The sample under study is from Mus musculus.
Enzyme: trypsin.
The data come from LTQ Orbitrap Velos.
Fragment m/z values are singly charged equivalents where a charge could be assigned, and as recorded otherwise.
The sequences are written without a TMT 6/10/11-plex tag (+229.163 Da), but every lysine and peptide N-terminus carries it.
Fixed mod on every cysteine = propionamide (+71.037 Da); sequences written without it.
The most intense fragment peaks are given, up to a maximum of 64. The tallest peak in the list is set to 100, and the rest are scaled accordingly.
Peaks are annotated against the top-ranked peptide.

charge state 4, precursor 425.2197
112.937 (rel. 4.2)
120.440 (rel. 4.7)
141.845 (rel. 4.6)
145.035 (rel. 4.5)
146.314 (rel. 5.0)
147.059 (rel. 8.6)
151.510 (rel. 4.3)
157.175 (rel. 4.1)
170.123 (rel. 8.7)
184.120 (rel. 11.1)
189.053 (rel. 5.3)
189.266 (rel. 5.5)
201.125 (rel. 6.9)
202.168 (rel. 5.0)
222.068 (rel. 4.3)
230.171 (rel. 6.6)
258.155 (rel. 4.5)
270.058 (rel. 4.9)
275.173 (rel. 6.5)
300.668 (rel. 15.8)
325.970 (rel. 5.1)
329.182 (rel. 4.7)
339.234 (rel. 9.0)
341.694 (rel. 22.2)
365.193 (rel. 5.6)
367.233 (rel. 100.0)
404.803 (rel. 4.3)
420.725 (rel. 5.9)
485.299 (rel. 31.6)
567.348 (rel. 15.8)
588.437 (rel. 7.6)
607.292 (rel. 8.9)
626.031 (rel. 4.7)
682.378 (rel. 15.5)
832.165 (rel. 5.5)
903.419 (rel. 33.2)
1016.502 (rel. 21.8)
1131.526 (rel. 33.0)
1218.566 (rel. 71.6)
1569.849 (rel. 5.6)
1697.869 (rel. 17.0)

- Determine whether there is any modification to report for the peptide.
  Yes, it is modified: deamidation on N8.

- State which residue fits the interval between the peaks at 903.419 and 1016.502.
  Observed 113.083, residue mass 113.084, matched to leucine or isoleucine (L/I).

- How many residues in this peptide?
  The peptide is 12 residues long.

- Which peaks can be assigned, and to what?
  y4 (485.299) | y5++ +N[Deamidated] (300.668) | y6++ +E (365.193) | y7 +C (903.419) | y8 +I (1016.502) | y9 +D (1131.526) | y10 +S (1218.566) | b1 +H (367.233) | b1++ (184.120) | b3 +IS (567.348) | b4 +D (682.378) | b4++ (341.694) | b8++ (607.292) | b3-H2O++ (275.173) | a1 (339.234) | precursor-H2O++++ (420.725) | precursor (1697.869) | internal IS (201.125) | tag ion (230.171)

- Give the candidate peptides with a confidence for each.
  HISDICEN[Deamidated]GRPR
Certainty: 99%

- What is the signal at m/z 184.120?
  m/z 184.120 is assigned as b1++, that is, the first residue (H), charge 2+.

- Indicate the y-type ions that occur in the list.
  y4, y5, y6, y7, y8, y9 and y10.

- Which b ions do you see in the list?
  b1, b3, b4 and b8.